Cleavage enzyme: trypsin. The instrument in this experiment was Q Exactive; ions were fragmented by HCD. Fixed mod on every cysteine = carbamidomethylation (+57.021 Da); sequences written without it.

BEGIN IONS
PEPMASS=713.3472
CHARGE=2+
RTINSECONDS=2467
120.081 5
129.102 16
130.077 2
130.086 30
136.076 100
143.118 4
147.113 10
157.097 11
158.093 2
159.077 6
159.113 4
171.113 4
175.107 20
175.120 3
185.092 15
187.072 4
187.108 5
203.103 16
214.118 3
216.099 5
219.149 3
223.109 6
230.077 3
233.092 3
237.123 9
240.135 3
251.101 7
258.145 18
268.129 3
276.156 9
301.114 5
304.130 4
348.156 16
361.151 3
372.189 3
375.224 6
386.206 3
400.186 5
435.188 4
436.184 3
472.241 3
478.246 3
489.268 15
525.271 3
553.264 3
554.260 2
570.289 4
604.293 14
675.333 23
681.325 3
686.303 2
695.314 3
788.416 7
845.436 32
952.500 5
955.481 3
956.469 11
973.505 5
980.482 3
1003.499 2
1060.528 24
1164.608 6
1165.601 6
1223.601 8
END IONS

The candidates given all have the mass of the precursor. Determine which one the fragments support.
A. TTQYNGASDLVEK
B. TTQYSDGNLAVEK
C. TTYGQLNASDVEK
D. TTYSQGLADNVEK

It is D, TTYSQGLADNVEK. Matched b and y ions per candidate: 5 for A, 6 for B, 7 for C and 12 for D.

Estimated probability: 99%
Annotation: 136.08 (imm. Y) | 845.44 (y8) | 130.09 (y1-NH3) | 1060.53 (y10) | 675.33 (y6) | 175.11 (a2) | 258.15 (y2-H2O) | 203.10 (b2) | 348.16 (b3-H2O) | 129.10 (y1-H2O) | 489.27 (y4) | 185.09 (b2-H2O) | 604.29 (y5) | 956.47 (y9-NH3) | 147.11 (y1) | 276.16 (y2) | 1223.60 (y11) | 251.10 (int(YS)) | 788.42 (y7) | 375.22 (y3) | 223.11 (int(YS-CO)) | 159.08 (int(AD-CO)) | 216.10 (int(SQ)) | 973.51 (y9) | 301.11 (int(ADN)) | 400.19 (int(ADNV)) | 171.11 (int(GL)) | 435.19 (b4-H2O) | 187.07 (int(AD)) | 143.12 (int(GL-CO)) | 472.24 (y4-NH3) | 478.25 (y9-H2O++) | 955.48 (y9-H2O) | 233.09 (int(YS-H2O)) | 386.21 (int(SQGL)) | 214.12 (int(NV)) | 436.18 (int(YSQG)) | 230.08 (int(DN))